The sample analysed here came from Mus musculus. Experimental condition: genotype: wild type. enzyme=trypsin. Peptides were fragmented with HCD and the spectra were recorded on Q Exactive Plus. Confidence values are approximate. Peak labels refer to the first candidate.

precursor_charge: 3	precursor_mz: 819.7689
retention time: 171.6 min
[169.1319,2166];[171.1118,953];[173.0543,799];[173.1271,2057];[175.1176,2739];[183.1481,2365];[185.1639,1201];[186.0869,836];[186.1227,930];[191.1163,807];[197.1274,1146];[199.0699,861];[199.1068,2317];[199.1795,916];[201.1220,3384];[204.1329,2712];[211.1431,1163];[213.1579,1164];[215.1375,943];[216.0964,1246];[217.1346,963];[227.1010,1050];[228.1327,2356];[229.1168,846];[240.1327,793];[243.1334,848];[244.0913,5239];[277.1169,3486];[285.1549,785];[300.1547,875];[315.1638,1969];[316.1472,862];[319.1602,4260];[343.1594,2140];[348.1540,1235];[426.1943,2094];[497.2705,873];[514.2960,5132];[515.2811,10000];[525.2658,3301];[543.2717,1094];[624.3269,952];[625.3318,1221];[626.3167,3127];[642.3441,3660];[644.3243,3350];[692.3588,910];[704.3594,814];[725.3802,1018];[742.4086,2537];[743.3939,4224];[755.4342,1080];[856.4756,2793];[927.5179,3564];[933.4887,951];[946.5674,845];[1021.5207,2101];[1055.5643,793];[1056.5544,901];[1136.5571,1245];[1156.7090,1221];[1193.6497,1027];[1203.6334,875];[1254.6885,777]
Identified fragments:
169.1319: int PV-CO
171.1118: int AV
173.0543: b2
173.1271: int SL-CO
185.1639: int LV-CO
186.1227: y2-H2O
197.1274: int PV
199.1068: int EP-CO
201.1220: int SL
204.1329: y2
213.1579: int LV
216.0964: a3
227.1010: int EP
228.1327: int IN
229.1168: int VE
244.0913: b3
277.1169: int FE
285.1549: int NLG
315.1638: a4
319.1602: y3
343.1594: b4
348.1540: int AFE
515.2811: y5
525.2658: b6-H2O
543.2717: b6
624.3269: b7-H2O
626.3167: y6-H2O
642.3441: b7
644.3243: y6
725.3802: y7-H2O
743.3939: y7
755.4342: b8
856.4756: y8
927.5179: y9
1056.5544: y10
1203.6334: y11
1254.6885: b14
Proposed peptides:
1. DGAVSLVINLGSGAFEAIVEPVN(deam)GK: 99%
Matched intensity: 70%
Bond coverage: 15 of 24
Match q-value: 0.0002